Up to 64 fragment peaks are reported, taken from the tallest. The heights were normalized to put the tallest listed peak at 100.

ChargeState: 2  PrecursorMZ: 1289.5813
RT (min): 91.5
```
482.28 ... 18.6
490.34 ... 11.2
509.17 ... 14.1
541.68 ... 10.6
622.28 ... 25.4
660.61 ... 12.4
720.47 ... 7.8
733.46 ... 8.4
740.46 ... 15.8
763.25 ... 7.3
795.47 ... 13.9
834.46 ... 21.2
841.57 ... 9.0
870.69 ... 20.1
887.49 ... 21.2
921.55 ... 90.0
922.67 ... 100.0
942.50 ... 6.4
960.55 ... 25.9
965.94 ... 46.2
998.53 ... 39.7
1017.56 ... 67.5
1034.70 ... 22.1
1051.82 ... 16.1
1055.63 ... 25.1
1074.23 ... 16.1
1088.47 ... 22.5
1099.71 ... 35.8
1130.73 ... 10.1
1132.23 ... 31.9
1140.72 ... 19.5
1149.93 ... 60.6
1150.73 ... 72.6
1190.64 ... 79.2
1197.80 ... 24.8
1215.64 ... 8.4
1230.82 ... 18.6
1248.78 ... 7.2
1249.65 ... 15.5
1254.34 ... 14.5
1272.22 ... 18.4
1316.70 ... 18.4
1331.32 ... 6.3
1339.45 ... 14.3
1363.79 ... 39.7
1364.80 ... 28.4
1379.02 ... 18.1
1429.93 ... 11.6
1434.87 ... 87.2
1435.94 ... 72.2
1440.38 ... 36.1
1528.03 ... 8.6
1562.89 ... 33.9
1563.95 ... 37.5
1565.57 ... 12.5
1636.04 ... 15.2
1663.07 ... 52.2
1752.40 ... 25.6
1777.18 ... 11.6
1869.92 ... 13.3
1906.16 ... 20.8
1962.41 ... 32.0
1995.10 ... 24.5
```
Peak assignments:
490.34 → y3 +WER
733.46 → y5 +DQ
834.46 → y6 +T
921.55 → y7 +S
1034.70 → y8 +I
1248.78 → y10 +VD
1363.79 → y11 +D
1434.87 → y12 +A
1562.89 → y14 +GA
1215.64 → b12
1429.93 → b14 +DV
998.53 → b9-18
1055.63 → b10-18
1364.80 → y11 iso1
1435.94 → y12 iso1
1563.95 → y14 iso1
Candidate peptides: {"TTDQLDENVGAADVDISTDQWER": "secure, 99%"}
Molecular formula: C106H164N30O45 | Monoisotopic mass: 2577.1467 Da | Precursor error: +0.5 ppm | Intensity explained: 31% | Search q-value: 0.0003 | Observed mass: 2577.148 Da

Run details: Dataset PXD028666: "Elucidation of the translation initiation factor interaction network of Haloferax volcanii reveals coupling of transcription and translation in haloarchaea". The sample analysed here came from Haloferax volcanii. Experimental condition: material: cytoplasmic extract, nickel affinity eluate; extract: His6-tag co-affinity isolation, tryptic digest. Protease used: trypsin. The mass spectrometer used was LTQ Orbitrap Velos, with CID as the fragmentation method. Fragment tolerance: 0.5 m/z.